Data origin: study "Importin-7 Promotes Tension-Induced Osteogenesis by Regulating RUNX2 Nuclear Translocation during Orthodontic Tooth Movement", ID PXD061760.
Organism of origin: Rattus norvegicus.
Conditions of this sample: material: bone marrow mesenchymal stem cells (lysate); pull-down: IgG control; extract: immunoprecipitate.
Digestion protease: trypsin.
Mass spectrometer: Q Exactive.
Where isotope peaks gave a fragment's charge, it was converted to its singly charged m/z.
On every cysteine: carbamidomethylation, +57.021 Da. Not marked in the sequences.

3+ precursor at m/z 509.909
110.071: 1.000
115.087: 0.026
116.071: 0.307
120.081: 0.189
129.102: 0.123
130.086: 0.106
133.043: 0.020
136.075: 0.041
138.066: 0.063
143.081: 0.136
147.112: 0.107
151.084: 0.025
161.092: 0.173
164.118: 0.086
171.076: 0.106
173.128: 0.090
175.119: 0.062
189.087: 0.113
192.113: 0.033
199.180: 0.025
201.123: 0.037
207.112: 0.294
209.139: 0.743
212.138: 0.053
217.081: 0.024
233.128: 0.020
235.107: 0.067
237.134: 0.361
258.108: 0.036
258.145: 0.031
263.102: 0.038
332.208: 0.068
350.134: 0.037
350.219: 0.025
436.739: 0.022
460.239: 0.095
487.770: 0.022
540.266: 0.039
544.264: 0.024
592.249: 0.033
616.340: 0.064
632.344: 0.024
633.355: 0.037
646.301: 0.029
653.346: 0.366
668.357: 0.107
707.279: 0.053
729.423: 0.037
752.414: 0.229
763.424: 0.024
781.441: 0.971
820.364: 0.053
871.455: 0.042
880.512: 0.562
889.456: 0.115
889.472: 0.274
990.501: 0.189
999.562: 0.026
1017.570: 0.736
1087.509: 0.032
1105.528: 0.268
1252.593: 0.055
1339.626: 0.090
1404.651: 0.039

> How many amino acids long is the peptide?
Its length is 13 residues.

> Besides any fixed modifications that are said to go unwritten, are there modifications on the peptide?
No, nothing to report.

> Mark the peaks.
147.112 y1 +K, 460.239 y4 +PSE, 616.340 y5 +R, 729.423 y6 +L, 889.456 y7 +C, 990.501 y8 +T, 1105.528 y9 +D, 1252.593 y10 +F, 1339.626 y11 +S, 189.087 b2 +ST, 129.102 y1-H2O, 130.086 y1-NH3, 258.145 y2-H2O, 1087.509 y9-H2O, 544.264 y9-H2O(2+), 171.076 b2-H2O, 258.108 b3-H2O, 161.092 a2, 350.134 int(SFD), 120.081 immonium F, 133.043 immonium C(cam)

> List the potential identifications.
  STSFDTCLRPSEK (almost certain, 99%)

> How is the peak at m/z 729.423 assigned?
The ion at m/z 729.423 is y6, corresponding to the last 6 residues (LRPSEK), charge 1+.

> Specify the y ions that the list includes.
y1, y4, y5, y6, y7, y8, y9, y10 and y11.

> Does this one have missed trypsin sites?
None.